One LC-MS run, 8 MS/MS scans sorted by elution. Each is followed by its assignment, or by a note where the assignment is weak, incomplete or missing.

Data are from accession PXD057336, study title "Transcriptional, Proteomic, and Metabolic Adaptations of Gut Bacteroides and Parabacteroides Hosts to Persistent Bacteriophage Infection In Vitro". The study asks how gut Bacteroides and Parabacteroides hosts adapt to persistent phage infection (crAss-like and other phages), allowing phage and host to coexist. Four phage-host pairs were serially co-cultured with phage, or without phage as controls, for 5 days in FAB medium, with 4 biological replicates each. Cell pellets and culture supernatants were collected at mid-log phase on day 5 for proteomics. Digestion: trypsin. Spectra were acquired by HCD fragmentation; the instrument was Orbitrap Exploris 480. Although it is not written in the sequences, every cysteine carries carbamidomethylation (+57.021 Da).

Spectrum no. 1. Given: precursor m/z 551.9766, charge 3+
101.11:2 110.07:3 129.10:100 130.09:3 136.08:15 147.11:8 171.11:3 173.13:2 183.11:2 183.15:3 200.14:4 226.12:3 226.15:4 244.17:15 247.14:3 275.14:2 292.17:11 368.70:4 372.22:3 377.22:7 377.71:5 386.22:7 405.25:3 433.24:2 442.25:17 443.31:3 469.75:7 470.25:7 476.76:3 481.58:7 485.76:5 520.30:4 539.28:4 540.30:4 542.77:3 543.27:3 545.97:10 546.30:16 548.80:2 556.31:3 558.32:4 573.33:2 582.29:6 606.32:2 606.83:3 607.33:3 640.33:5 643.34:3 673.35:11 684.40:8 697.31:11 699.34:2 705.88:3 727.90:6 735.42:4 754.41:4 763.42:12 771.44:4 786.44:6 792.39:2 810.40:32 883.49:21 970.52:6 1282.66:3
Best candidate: KAELNKSPLDDAKPK
Confidence: 99%
Elemental formula: C72H124N20O24; Theoretical neutral mass: 1652.9097 Da; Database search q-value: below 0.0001; Observed mass: 1652.908 Da
Labelled peaks: 101.11 [a1] | 129.10 [y1-H2O] | 130.09 [y1-NH3] | 147.11 [y1] | 183.11 [b2-NH3] | 200.14 [b2] | 226.15 [y2-H2O] | 244.17 [y2] | 377.22 [b7-H2O^2] | 377.71 [b7-NH3^2] | 386.22 [b7^2] | 433.24 [y8-H2O^2] | 442.25 [y8^2] | 476.76 [y9-H2O^2] | 485.76 [y9^2] | 539.28 [b5-NH3] | 540.30 [b10-NH3^2] | 545.97 [prec-H2O^3] | 546.30 [prec-NH3^3] | 548.80 [b10^2] | 556.31 [b5] | 558.32 [y5] | 606.32 [b11^2] | 606.83 [y11^2] | 607.33 [y11^2 13C] | 640.33 [int. PLDDAK] | 673.35 [y6] | 684.40 [b6] | 705.88 [b13^2] | 727.90 [y13^2] | 754.41 [b14^2] | 763.42 [y14^2] | 771.44 [b7] | 786.44 [y7] | 883.49 [y8] | 970.52 [y9] | 1282.66 [b12]

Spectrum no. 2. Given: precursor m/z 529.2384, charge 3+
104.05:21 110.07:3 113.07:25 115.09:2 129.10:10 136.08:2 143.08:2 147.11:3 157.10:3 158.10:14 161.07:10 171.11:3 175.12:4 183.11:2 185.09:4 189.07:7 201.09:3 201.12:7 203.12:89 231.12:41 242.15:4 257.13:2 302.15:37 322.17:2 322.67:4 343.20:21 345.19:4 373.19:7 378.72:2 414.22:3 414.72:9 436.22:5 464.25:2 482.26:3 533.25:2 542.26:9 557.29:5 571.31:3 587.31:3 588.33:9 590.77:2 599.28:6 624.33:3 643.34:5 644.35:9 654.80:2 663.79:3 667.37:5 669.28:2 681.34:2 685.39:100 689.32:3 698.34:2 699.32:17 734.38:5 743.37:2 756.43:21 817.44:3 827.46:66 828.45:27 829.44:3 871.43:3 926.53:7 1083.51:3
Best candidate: GMAENPDHFFQHR
Confidence: 99%
Elemental formula: C69H96N22O20S; Theoretical neutral mass: 1584.6892 Da; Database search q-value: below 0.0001; Observed mass: 1584.693 Da
Labelled peaks: 104.05 [immonium M] | 110.07 [immonium H] | 161.07 [a2] | 175.12 [y1] | 189.07 [b2] | 436.22 [y6^2] | 533.25 [y8-H2O^2] | 542.26 [y8^2] | 587.31 [y4] | 590.77 [y9-NH3^2] | 599.28 [y9^2] | 654.80 [y10-H2O^2] | 663.79 [y10^2] | 699.32 [y11^2] | 734.38 [y5] | 871.43 [y6] | 1083.51 [y8]
Probably co-isolated: MVAAPPSSIGK [z=2] - 147.11 [y1] | 231.12 [b2] | 302.15 [b3] | 373.19 [b4] | 588.33 [y6] | 685.39 [y7] | 756.43 [y8] | 827.46 [y9] | 926.53 [y10]

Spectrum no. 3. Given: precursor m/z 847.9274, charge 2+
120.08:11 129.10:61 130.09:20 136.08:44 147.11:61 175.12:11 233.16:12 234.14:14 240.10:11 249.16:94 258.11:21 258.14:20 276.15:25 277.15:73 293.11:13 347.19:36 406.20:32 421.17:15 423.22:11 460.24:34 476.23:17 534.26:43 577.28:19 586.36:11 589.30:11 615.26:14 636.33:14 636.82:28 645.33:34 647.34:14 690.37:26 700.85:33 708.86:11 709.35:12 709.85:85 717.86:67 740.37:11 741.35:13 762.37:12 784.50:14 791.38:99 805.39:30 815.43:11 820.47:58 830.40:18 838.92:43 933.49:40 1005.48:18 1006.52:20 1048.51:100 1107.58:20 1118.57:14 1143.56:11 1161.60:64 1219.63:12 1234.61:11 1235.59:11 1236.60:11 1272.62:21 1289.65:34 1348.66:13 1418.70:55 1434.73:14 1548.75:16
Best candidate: IYEQIDKDLTEAEK
Confidence: 99%
Elemental formula: C74H119N17O28; Theoretical neutral mass: 1693.8410 Da; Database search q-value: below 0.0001; Observed mass: 1693.840 Da
Labelled peaks: 129.10 [y1-H2O] | 130.09 [y1-NH3] | 136.08 [immonium Y] | 147.11 [y1] | 240.10 [int. EQ-H2O] | 249.16 [a2] | 258.11 [int. EQ] | 258.14 [y2-H2O] | 276.15 [y2] | 277.15 [b2] | 293.11 [int. YE] | 347.19 [y3] | 406.20 [b3] | 421.17 [int. YEQ] | 476.23 [y4] | 534.26 [b4] | 577.28 [y5] | 636.33 [y11-H2O^2] | 636.82 [y11-NH3^2] | 645.33 [y11^2] | 647.34 [b5] | 690.37 [y6] | 700.85 [y12-H2O^2] | 709.85 [y12^2] | 762.37 [b6] | 791.38 [y13^2] | 805.39 [y7] | 838.92 [prec-H2O^2] | 933.49 [y8] | 1005.48 [b8] | 1048.51 [y9] | 1118.57 [b9] | 1161.60 [y10] | 1272.62 [y11-NH3] | 1289.65 [y11] | 1348.66 [b11] | 1418.70 [y12] | 1548.75 [b13]

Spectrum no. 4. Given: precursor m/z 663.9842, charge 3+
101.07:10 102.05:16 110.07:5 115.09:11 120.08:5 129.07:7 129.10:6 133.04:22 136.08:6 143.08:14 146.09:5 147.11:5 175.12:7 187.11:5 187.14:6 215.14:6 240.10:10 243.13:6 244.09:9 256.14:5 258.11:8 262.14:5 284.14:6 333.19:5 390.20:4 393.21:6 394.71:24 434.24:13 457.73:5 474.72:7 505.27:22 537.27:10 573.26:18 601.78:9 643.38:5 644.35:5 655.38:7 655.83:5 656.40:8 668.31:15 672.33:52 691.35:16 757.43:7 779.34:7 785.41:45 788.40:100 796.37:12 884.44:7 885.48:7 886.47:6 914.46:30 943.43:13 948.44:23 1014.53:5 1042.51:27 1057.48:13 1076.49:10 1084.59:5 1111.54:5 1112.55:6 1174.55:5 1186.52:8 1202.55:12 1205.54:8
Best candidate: RTDAEVIEQCPWATTGR
Confidence: 99%
Elemental formula: C83H132N26O29S; Theoretical neutral mass: 1988.9374 Da; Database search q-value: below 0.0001; Observed mass: 1988.931 Da
Labelled peaks: 101.07 [immonium Q] | 102.05 [immonium E] | 133.04 [immonium C(cam)] | 175.12 [y1] | 215.14 [int. IE-CO] | 240.10 [int. EQ-H2O] | 243.13 [int. IE] | 256.14 [int. PW-CO] | 258.11 [int. EQ] | 284.14 [int. PW] | 333.19 [y3] | 393.21 [b7^2] | 394.71 [y7^2] | 434.24 [y4] | 457.73 [b8^2] | 474.72 [y8^2] | 505.27 [y5] | 573.26 [b5] | 601.78 [b10^2] | 672.33 [b6] | 691.35 [y6] | 785.41 [b7] | 788.40 [y7] | 886.47 [a8] | 914.46 [b8] | 948.44 [y8] | 1042.51 [b9] | 1076.49 [y9] | 1174.55 [a10] | 1202.55 [b10] | 1205.54 [y10]
Probably co-isolated: AAENFQMFQDK [z=2] - 143.08 [b2] | 147.11 [y1] | 262.14 [y2] | 390.20 [y3] | 537.27 [y4] | 668.31 [y5] | 796.37 [y6] | 943.43 [y7] | 1057.48 [y8] | 1186.52 [y9]

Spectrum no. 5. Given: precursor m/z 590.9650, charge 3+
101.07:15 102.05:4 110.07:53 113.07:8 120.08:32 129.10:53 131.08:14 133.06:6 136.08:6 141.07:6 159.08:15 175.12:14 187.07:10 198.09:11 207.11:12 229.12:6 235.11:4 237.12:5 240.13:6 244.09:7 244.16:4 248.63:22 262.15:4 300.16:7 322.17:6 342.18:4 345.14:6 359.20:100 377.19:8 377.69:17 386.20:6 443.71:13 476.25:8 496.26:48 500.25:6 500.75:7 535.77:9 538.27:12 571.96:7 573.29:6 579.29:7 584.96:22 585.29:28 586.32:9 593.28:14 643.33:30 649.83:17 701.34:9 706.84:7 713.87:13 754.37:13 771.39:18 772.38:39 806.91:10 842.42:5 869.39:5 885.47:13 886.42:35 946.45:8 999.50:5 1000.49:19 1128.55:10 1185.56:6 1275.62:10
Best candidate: ADGTRISANSAYNRFK
Confidence: 90%
Elemental formula: C75H119N25O25; Theoretical neutral mass: 1769.8809 Da; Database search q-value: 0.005; Source protein: Tyrosine-type recombinase/integrase (PO127_06210, A0AAP3SBJ8); Observed mass: 1769.873 Da
Labelled peaks: 120.08 [immonium F] | 129.10 [y1-H2O] | 136.08 [immonium Y] | 159.08 [a2] | 187.07 [b2] | 244.09 [b3] | 342.18 [b7-H2O^2] | 345.14 [b4] | 500.25 [y8^2] | 500.75 [y8^2 13C] | 535.77 [y9^2] | 579.29 [y10^2] | 584.96 [prec-H2O^3] | 585.29 [prec-NH3^3] | 713.87 [y12^2] | 999.50 [y8]

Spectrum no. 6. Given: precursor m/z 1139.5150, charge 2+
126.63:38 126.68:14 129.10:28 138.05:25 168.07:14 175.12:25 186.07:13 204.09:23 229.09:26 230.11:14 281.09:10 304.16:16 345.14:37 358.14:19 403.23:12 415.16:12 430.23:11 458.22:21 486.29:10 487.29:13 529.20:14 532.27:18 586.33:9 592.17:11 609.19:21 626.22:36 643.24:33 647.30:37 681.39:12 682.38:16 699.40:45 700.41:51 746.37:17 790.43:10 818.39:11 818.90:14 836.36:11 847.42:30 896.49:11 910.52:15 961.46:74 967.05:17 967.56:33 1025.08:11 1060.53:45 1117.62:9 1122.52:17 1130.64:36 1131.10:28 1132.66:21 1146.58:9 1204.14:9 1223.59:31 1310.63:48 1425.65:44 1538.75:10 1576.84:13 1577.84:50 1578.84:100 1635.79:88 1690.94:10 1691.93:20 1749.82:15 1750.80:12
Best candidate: NNEGNNPLDSYVNTVDEVER
Confidence: 99%
Elemental formula: C93H144N28O39; Theoretical neutral mass: 2277.0145 Da; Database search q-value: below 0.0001; Observed mass: 2277.015 Da
Labelled peaks: 175.12 [y1] | 229.09 [b2] | 304.16 [y2] | 358.14 [b3] | 403.23 [y3] | 415.16 [b4] | 529.20 [b5] | 532.27 [y4] | 626.22 [b6-NH3] | 643.24 [b6] | 647.30 [y5] | 746.37 [y6] | 818.39 [y14^2] | 818.90 [y14^2 13C] | 836.36 [b8-NH3] | 847.42 [y7] | 961.46 [y8] | 1060.53 [y9] | 1223.59 [y10] | 1310.63 [y11] | 1425.65 [y12] | 1538.75 [y13] | 1635.79 [y14] | 1749.82 [y15]

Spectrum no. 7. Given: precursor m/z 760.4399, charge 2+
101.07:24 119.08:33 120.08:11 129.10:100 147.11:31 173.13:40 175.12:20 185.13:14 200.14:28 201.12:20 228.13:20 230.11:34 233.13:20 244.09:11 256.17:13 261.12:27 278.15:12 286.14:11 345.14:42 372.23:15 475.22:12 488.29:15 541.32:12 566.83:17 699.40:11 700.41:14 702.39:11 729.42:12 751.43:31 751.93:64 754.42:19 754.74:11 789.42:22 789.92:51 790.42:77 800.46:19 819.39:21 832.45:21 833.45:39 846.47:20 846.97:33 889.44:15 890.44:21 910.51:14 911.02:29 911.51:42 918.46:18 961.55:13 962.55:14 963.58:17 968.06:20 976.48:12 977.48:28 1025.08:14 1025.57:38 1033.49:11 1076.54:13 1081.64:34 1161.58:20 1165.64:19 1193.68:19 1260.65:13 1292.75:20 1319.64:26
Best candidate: QVVTELFKEISVK
Confidence: 60%
Observed mass: 1518.865 Da
Labelled peaks: 101.07 [a1] | 120.08 [immonium F] | 129.10 [y1-H2O] | 147.11 [y1] | 200.14 [a2] | 228.13 [b2] | 751.43 [prec-H2O^2] | 751.93 [prec-NH3^2] | 963.58 [y8] | 1193.68 [y10] | 1292.75 [y11]

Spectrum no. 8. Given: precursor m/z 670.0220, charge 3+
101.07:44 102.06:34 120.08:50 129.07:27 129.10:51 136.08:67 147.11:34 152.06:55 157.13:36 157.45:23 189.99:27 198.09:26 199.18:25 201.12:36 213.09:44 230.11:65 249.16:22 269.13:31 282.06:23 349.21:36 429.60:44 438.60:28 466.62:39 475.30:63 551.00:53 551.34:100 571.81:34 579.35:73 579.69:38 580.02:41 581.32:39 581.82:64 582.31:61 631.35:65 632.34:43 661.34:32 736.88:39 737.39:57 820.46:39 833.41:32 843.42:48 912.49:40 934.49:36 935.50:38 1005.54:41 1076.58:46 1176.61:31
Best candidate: GASAAALYGAVAANGAIMVTTK
Confidence: 90%
Elemental formula: C87H146N24O28S; Theoretical neutral mass: 2007.0459 Da; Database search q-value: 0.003; Observed mass: 2007.044 Da
Labelled peaks: 101.07 [a2] | 129.07 [b2] | 129.10 [y1-H2O] | 136.08 [immonium Y] | 147.11 [y1] | 198.09 [b3-H2O] | 230.11 [int. ASA] | 269.13 [b4-H2O] | 349.21 [y3] | 820.46 [y8] | 833.41 [b10] | 934.49 [y9] | 935.50 [y9 13C] | 1005.54 [y10] | 1076.58 [y11]